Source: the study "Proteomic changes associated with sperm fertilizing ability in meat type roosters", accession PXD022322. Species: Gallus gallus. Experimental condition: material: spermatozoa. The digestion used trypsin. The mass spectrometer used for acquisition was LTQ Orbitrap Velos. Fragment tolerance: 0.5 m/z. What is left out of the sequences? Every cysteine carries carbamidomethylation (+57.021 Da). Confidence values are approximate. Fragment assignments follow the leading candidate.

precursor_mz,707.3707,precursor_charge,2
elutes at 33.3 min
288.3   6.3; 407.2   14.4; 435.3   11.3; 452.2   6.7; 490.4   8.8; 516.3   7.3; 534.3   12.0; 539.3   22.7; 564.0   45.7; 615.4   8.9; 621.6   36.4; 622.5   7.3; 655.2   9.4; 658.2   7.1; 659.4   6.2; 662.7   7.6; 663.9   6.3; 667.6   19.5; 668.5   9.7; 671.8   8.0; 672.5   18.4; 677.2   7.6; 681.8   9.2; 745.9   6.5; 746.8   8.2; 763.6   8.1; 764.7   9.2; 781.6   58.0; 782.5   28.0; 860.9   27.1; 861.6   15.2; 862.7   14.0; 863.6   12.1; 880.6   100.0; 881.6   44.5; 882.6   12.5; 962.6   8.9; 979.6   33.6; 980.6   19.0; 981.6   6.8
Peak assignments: y(5) = 539.3 | y(6) = 667.6 | y(7) = 781.6 | y(8) = 880.6 | y(9) = 979.6 | y(9)^2+ = 490.4 | y(10)^2+ = 564.0 | y(11)^2+ = 621.6 | b(3) = 288.3 | b(4) = 435.3 | b(5) = 534.3 | b(9) = 962.6 | y(7)-H2O = 763.6 | b(5)-H2O = 516.3 | b(6)-H2O = 615.4 | a(4) = 407.2 | y(6) 13C = 668.5 | y(7) 13C = 782.5 | y(8) 13C = 881.6 | y(9) 13C = 980.6
Plausible peptides:
* ATDFVVNKSGTFK (99%)
Calculated monoisotopic mass: 1412.7300 Da | Error: -2.2 ppm | Explained intensity: 71% | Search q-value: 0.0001